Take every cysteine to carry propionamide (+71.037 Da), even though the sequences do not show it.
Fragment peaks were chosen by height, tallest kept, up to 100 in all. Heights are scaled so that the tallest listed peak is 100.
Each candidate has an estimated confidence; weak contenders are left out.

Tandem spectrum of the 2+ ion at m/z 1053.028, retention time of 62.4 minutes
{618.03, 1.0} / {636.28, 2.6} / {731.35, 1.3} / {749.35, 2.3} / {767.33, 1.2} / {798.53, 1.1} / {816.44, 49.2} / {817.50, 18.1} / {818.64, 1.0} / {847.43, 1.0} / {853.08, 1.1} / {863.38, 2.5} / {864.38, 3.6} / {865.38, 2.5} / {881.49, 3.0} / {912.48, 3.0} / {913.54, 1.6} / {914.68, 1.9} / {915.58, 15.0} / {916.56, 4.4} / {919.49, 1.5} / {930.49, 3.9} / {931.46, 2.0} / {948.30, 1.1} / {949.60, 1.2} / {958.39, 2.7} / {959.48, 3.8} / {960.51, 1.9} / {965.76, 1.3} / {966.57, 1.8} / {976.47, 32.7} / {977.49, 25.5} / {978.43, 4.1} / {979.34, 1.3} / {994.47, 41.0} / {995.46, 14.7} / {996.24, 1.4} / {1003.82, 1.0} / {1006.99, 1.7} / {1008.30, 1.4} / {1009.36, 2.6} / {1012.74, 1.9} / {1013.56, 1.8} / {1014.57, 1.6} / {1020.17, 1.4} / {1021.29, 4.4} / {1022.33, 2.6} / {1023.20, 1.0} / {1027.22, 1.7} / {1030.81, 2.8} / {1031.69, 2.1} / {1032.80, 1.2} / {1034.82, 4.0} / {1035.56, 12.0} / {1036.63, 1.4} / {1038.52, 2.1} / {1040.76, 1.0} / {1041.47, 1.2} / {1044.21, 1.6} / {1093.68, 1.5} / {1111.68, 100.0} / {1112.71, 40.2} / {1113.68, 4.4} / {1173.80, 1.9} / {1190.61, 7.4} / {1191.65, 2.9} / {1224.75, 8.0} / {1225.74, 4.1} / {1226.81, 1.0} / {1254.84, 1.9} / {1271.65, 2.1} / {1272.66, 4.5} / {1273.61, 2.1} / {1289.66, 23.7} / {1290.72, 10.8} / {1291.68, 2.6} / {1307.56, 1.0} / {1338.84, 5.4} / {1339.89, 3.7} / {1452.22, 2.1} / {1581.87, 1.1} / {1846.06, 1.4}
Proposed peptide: ETM[+15.9949]M[+15.9949]ELNIPVVPGSESVLK (99%)
Calculated monoisotopic mass: 2104.0432 Da; Intensity explained: 74%; Bond coverage: 5 of 18; Source protein: Biotin carboxylase (accC, Q187P8); Protein positions: 121-139; Organism: Clostridioides difficile; Observed mass: 2104.041 Da; Stretches of unproven order: E1-L6, P9-V10, P12-K19
Assigned peaks: 1111.68 y11; 816.44 y8; 994.47 b8; 1112.71 y11 isotope; 976.47 b8-H2O; 1289.66 b11; 817.50 y8 isotope; 915.58 y9; 995.46 b8 isotope; 1290.72 b11 isotope; 1224.75 y12; 1190.61 b10; 1338.84 y13; 1272.66 b11-NH3; 916.56 y9 isotope; 1225.74 y12 isotope; 1339.89 y13 isotope; 864.38 b7-NH3; 881.49 b7; 1191.65 b10 isotope; 636.28 b5-H2O; 865.38 b7-NH3 isotope; 863.38 b7-H2O; 749.35 b6-H2O; 1271.65 b11-H2O; 1273.61 b11-NH3 isotope

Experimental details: The sample derives from Clostridioides difficile 630. Conditions of this sample: strain: 630Δerm; material: cells; extract: cytosolic protein fraction; medium: brain heart infusion (BHI) complex medium; time: late exponential phase; internal standard: 15N-labelled cells grown on 15N-CDCM. Digestion protease: trypsin. Instrument used: LTQ Orbitrap Velos. Fragmentation used: CID. The fragment scans are low resolution (about ±0.5 m/z).